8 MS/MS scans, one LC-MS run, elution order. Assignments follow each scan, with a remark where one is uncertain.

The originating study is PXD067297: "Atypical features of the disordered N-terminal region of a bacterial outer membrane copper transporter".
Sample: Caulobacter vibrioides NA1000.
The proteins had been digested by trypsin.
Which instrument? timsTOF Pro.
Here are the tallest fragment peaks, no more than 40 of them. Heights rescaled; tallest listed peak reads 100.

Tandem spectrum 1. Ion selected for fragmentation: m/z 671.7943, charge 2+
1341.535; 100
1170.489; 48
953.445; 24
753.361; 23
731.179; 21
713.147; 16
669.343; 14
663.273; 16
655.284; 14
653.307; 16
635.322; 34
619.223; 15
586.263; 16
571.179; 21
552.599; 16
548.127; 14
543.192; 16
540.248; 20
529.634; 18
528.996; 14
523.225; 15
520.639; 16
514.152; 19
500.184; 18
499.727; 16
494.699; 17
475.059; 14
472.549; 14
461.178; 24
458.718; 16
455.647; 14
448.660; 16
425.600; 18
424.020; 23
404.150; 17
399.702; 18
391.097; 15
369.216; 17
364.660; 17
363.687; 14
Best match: GDQGRPAAEAC(+57.02)GPG (prob. 75%)
Peak identities: 1170.489 (b12) | 461.178 (y5) | 953.445 (b10) | 753.361 (b8) | 663.273 (precursor-NH3^2+)

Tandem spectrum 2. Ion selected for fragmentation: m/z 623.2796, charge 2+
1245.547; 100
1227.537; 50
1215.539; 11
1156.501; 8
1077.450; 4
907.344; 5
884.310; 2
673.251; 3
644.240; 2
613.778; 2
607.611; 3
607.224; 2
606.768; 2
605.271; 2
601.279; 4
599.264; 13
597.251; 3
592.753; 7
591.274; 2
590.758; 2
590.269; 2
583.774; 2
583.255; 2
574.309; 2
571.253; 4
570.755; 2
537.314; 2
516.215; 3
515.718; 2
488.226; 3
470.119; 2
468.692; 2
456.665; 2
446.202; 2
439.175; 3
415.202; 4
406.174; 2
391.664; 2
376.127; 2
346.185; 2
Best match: APGLYAESSNGR with an aluminium ion in place of three protons (+23.958 Da) (unlocalised) (prob. 35%)
Peak identities: 1245.547 (precursor) | 1156.501 (y11-H2O) | 907.344 (y8) | 415.202 (y4-H2O) | 1077.450 (y10) | 673.251 (y6) | 346.185 (y3)

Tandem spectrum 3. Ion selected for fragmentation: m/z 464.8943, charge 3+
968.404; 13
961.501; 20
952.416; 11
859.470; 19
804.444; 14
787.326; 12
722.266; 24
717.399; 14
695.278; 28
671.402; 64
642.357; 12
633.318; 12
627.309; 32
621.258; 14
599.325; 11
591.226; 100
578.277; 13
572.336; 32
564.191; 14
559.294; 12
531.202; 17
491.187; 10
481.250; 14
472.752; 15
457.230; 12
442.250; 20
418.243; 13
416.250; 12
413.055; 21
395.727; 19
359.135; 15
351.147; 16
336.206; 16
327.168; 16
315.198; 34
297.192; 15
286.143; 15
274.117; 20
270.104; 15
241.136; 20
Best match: MAT(-18.01)M(+15.99)TGMVEKPAK (prob. 15%) or M(+15.99)ATMT(-18.01)GMVEKPAK (prob. 10%) or M(+15.99)AT(-18.01)MTGMVEKPAK (prob. 10%)
Peak identities under the best match: 591.226 (b6) | 671.402 (y6) | 315.198 (y3) | 572.336 (y5) | 722.266 (b7) | 859.470 (y8) | 336.206 (y6^2+) | 297.192 (y3-H2O)

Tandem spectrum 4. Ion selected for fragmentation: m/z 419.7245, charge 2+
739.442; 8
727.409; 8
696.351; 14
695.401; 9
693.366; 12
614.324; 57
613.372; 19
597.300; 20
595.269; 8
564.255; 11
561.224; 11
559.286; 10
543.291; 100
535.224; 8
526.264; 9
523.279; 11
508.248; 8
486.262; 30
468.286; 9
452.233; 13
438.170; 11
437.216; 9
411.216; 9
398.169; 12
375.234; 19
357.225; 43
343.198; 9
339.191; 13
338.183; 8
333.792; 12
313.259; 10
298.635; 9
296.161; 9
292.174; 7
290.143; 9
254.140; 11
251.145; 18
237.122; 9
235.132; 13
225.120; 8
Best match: unidentified

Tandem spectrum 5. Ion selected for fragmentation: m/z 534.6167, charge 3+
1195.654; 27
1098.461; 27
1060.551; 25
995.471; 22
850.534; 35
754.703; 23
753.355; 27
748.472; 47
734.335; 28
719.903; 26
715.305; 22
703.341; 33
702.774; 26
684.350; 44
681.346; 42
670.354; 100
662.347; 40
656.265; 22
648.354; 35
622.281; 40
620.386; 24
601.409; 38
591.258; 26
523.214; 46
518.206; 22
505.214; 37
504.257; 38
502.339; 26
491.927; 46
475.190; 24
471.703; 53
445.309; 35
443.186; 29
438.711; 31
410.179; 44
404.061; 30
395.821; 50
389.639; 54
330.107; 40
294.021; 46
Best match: YVSGTNMTFVGLK(+57.02)K (prob. 60%) or YVSGTNMTFVGLKK(+57.02) (prob. 5%)
Peak identities under the best match: 670.354 (y12^2+) | 748.472 (y6) | 622.281 (b6) | 601.409 (y5) | 445.309 (y3) | 1195.654 (y10) | 502.339 (y4) | 719.903 (y13^2+)

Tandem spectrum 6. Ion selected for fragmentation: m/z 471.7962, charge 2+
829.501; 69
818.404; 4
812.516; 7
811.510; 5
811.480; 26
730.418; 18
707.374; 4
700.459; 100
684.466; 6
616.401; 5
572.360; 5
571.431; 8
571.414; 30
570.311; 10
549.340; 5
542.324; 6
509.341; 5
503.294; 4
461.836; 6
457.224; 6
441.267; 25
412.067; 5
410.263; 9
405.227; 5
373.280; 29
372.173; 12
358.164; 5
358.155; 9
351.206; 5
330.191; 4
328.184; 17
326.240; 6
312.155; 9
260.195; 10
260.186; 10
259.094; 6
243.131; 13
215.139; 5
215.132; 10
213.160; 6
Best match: LEEVVLLK (prob. 98%)
Share of listed intensity explained: 70%; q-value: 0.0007; Species: Caulobacter vibrioides
Peak identities: 700.459 (y6) | 829.501 (y7) | 571.414 (y5) | 373.280 (y3) | 811.480 (y7-H2O) | 441.267 (int(EVVL)) | 328.184 (int(EVV)) | 243.131 (b2) | 372.173 (b3) | 570.311 (b5) | 260.195 (y2) | 259.094 (int(EE)) | 326.240 (int(VLL)) | 457.224 (int(EEVV)) | 213.160 (int(VL)) | 215.139 (a2)

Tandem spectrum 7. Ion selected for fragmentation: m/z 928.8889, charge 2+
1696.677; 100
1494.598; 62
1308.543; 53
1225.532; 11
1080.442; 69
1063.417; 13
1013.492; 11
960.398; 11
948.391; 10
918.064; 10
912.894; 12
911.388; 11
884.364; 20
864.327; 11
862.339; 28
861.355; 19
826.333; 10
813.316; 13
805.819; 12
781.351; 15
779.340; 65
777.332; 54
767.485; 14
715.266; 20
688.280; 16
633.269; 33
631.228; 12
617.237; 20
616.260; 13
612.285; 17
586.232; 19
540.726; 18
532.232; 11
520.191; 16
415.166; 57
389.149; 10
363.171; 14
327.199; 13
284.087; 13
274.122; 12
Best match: ISSSEEFEGNPMADMAAA (prob. 90%)
Share of listed intensity explained: 53%; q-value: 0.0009; Species: Caulobacter vibrioides
Peak identities: 1696.677 (b16) | 1080.442 (b10) | 1494.598 (b14) | 415.166 (int(PMAD)) | 777.332 (y8) | 1308.543 (b12) | 633.269 (b6) | 617.237 (int(PMADMA)) | 363.171 (y4) | 1063.417 (b10-NH3) | 274.122 (int(MAA)) | 948.391 (y10) | 389.149 (int(ADMA))

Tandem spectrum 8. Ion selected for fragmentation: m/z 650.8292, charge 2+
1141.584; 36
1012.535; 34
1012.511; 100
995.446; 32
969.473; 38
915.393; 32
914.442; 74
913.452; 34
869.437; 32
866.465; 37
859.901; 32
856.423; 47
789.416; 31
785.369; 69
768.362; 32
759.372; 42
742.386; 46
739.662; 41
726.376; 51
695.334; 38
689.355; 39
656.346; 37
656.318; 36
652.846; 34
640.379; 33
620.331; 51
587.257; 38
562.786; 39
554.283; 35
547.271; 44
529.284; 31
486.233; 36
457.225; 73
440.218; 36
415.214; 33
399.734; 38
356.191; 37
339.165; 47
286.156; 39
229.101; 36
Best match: LEWLNEAGVQAA (prob. 99%)
Share of listed intensity explained: 22%; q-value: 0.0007; Species: Caulobacter vibrioides
Peak identities: 1012.511 (b9) | 785.369 (b6) | 856.423 (b7) | 759.372 (y8) | 656.346 (b5) | 913.452 (b8) | 768.362 (b6-NH3)